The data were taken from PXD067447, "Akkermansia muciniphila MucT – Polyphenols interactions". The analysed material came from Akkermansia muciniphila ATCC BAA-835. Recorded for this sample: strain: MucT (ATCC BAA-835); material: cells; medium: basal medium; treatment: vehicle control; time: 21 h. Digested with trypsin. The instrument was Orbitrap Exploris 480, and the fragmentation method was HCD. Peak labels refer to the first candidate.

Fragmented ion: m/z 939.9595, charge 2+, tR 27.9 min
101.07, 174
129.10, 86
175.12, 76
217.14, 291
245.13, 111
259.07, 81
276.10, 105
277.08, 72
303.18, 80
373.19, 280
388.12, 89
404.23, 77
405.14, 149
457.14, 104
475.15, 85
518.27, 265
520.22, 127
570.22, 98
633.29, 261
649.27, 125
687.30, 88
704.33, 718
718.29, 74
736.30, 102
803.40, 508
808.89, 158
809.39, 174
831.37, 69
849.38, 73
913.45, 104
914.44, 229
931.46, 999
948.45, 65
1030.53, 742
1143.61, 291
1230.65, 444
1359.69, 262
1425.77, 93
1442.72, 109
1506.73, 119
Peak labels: 175.12: y1 +R | 303.18: y3 +GA | 404.23: y4 +T | 518.27: y5 +N | 633.29: y6 +D | 704.33: y7 +A | 803.40: y8 +V | 931.46: y9 +Q | 1030.53: y10 +V | 1143.61: y11 +L | 1230.65: y12 +S | 1359.69: y13 +E | 1506.73: y14 +M(ox) | 245.13: b2 +MI | 373.19: b3 +Q | 520.22: b4 +M(ox) | 649.27: b5 +E | 736.30: b6 +S | 849.38: b7 +L | 948.45: b8 +V | 687.30: y7-NH3 | 913.45: y9-H2O | 914.44: y9-NH3 | 1442.72: y14-CH4SO | 808.89: y15-H2O^2 | 718.29: b6-H2O | 831.37: b7-H2O | 217.14: a2 | 259.07: internal M(ox)E-H2O | 276.10: internal QM(ox) | 277.08: internal M(ox)E | 405.14: internal QM(ox)E | 101.07: imm Q | 809.39: y15-H2O^2 iso1
What it could be:
1) MIQM(ox)ESLVQVADNTGAR (prob. 0.99)
Calculated monoisotopic mass: 1877.8975 Da
Precursor mass error: +3.7 ppm
Share of listed intensity explained: 93%
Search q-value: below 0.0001
From protein: Large ribosomal subunit protein uL14 (rplN, B2UMS9)
Taxon: Akkermansia muciniphila
Precursor neutral mass: 1877.904 Da
Residues the ladder does not order: M1-I2, G15-A16